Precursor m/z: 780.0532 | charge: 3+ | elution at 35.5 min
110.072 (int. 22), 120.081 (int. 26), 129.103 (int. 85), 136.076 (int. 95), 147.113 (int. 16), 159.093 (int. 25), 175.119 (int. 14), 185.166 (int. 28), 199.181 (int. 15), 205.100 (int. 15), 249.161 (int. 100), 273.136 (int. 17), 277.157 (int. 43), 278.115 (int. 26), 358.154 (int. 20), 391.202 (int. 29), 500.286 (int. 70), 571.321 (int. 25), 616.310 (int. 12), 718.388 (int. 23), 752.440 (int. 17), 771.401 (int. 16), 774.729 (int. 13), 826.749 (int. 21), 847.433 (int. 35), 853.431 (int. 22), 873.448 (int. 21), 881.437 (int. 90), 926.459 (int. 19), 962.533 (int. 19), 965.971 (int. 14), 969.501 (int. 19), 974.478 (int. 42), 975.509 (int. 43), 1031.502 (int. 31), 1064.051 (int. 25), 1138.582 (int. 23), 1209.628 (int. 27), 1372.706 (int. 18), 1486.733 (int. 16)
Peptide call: IYNWGFANYAYKEFAPAGQK [0.99]
Mods: none
Elemental formula: C113H152N26O29
Calculated monoisotopic mass: 2337.1219 Da
Error: +6.8 ppm
Cleavages seen: 13 of 19
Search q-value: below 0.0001
Source protein: serine-type D-Ala-D-Ala carboxypeptidase (DEACI_2545, A0A8S0XY66)
Location: 267-286
Organism: Acididesulfobacillus acetoxydans
Precursor neutral mass: 2337.138 Da
Order not shown by the fragments: I1-Y2, G5-A7, P16-Q19
Fragment assignments: 120.081 is imm(F), 129.103 is y1-H2O, 136.076 is imm(Y), 147.113 is y1, 159.093 is imm(W), 249.161 is a2, 277.157 is b2, 278.115 is int YN, 358.154 is int NWG, 391.202 is b3, 500.286 is y5, 571.321 is y6, 718.388 is y7, 847.433 is y8, 881.437 is y16++, 965.971 is y17-NH3++, 974.478 is y17++, 975.509 is y9, 1031.502 is y18++, 1138.582 is y10, 1209.628 is y11, 1372.706 is y12, 1486.733 is y13

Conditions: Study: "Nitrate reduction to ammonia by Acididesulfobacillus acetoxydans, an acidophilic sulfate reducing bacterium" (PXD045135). The sample was prepared from Acididesulfobacillus acetoxydans. Conditions of this sample: strain: DSM 29876; material: cells; medium: anoxic basal medium with glycerol and yeast extract; time: mid-exponential phase; treatment: nitrate as electron acceptor (20 mM nitrate). Digested with trypsin. Instrument: Orbitrap Exploris 480; fragmentation: HCD.